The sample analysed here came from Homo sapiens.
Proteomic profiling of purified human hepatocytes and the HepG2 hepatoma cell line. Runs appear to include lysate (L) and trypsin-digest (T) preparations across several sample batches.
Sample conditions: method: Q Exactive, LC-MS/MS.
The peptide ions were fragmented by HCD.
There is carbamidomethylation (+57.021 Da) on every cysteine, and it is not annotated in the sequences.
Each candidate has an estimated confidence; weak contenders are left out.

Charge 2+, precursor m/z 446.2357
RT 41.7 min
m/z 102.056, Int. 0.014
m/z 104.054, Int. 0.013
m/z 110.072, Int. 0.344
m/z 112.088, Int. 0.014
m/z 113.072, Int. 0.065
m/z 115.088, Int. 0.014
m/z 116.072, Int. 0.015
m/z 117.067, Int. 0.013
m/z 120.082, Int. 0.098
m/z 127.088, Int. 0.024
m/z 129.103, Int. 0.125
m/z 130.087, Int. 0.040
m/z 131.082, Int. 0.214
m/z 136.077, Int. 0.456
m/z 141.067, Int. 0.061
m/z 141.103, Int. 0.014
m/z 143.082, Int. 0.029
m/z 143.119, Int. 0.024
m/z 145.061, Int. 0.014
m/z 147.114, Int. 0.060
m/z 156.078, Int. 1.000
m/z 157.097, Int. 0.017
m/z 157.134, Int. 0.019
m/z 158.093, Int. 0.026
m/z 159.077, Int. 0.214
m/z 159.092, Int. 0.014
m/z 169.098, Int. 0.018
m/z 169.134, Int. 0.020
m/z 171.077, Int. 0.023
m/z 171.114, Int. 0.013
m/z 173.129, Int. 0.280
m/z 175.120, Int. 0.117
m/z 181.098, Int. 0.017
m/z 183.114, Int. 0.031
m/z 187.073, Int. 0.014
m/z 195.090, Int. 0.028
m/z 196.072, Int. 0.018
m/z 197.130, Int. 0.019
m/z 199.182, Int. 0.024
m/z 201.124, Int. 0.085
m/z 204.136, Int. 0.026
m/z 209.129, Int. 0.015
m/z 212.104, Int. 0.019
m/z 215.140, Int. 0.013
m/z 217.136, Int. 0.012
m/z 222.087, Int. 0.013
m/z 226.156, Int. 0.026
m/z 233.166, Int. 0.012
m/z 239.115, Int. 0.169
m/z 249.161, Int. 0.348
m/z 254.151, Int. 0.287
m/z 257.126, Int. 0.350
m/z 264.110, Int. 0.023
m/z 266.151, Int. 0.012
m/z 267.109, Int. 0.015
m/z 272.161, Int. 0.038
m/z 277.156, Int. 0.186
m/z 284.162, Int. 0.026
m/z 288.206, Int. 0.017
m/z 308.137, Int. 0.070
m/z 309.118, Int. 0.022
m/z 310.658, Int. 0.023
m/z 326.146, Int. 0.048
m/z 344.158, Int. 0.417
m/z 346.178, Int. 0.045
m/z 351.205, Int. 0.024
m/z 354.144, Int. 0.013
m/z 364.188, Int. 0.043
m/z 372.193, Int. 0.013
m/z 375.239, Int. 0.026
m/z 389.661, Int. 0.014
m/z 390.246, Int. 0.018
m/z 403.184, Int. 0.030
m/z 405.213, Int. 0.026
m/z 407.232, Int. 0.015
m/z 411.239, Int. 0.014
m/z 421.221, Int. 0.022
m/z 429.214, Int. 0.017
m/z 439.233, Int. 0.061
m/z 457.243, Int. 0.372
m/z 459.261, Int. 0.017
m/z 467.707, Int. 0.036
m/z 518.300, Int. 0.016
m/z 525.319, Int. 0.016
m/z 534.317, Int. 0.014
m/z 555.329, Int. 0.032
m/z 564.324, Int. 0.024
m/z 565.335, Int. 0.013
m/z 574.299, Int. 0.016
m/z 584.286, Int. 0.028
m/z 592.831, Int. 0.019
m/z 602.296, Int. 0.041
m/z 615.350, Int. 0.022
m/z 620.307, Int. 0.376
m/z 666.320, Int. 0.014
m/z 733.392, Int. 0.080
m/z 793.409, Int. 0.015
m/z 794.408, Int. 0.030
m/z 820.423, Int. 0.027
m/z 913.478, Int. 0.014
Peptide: ASLYLSTH 99%
Precursor mass error: +7.9 ppm
Protein's organism: Homo sapiens
Neutral mass: 890.457 Da
Order not shown by the fragments: none
Annotated peaks:
| m/z | ion |
|---|---|
| 156.078 | y1 |
| 257.126 | y2 |
| 344.158 | y3 |
| 457.243 | y4 |
| 620.307 | y5 |
| 310.658 | y5 2+ |
| 733.392 | y6 |
| 820.423 | y7 |
| 159.077 | b2 |
| 272.161 | b3 |
| 239.115 | y2-H2O |
| 326.146 | y3-H2O |
| 439.233 | y4-H2O |
| 602.296 | y5-H2O |
| 141.067 | b2-H2O |
| 254.151 | b3-H2O |
| 131.082 | a2 |
| 173.129 | internal-SL-CO |
| 183.114 | internal-SL-H2O |
| 201.124 | internal-SL |
| 249.161 | internal-LY-CO |
| 277.156 | internal-LY |
| 346.178 | internal-SLY-H2O |
| 364.188 | internal-SLY |
| 110.072 | imm(H) |
| 136.077 | imm(Y) |